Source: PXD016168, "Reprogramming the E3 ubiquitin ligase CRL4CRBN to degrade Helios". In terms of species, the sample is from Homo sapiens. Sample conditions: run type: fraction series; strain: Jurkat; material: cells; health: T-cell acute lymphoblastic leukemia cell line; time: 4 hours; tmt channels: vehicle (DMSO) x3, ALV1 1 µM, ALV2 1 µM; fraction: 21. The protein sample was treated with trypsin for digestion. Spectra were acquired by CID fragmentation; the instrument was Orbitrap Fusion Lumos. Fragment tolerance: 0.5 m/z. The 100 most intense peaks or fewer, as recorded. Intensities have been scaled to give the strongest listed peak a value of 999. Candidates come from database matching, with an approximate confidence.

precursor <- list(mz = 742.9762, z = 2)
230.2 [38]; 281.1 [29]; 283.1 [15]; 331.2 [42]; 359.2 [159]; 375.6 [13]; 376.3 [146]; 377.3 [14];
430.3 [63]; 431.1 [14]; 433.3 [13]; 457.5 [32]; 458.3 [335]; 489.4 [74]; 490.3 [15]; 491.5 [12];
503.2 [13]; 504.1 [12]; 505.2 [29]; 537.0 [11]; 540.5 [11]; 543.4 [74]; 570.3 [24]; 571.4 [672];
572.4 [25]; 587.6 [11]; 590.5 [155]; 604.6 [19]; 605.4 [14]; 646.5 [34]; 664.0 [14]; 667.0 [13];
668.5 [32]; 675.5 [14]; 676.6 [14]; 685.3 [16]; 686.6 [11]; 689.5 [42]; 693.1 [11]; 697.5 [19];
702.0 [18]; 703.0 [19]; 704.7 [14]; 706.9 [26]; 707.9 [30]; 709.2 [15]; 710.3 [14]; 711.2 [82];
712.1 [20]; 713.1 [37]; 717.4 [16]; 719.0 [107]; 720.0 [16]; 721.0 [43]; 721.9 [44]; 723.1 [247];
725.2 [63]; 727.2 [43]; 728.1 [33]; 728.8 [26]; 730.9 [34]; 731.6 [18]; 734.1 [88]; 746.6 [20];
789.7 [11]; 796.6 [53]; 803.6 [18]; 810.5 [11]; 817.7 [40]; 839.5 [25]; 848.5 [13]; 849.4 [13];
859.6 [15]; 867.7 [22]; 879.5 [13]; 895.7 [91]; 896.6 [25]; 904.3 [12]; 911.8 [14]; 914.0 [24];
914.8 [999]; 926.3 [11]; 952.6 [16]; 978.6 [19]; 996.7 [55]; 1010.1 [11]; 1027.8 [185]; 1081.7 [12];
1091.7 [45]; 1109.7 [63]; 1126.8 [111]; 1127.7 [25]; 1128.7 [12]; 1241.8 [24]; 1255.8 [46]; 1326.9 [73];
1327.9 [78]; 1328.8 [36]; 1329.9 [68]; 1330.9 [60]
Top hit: (+229.16)-EVLPAGVTIK(+229.16)
Confidence: 99%
Modified residues: a TMT 6/10/11-plex tag on the N-terminus and a TMT 6/10/11-plex tag on K10
Mass error: -0.1 ppm
Matched intensity: 62%
Bond coverage: 9 of 9
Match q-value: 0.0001
Protein: Nuclear factor of activated T-cells, cytoplasmic 2 (NFATC2, Q13469)
Observed mass: 1483.938 Da
Explained peaks: y1 376.3; y2 489.4; y3 590.5; y4 689.5; y5 746.6; y6 817.7; y7 914.8; y8 1027.8; y9 1126.8; b1 359.2; b2 458.3; b3 571.4; b4 668.5; b6 796.6; b7 895.7; b8 996.7; b9-H2O 1091.7; a1 331.2; a2 430.3; a3 543.4; a7 867.7; parent-H2O^2 734.1; y1 isotope 377.3; y2 isotope 490.3; y9 isotope 1127.7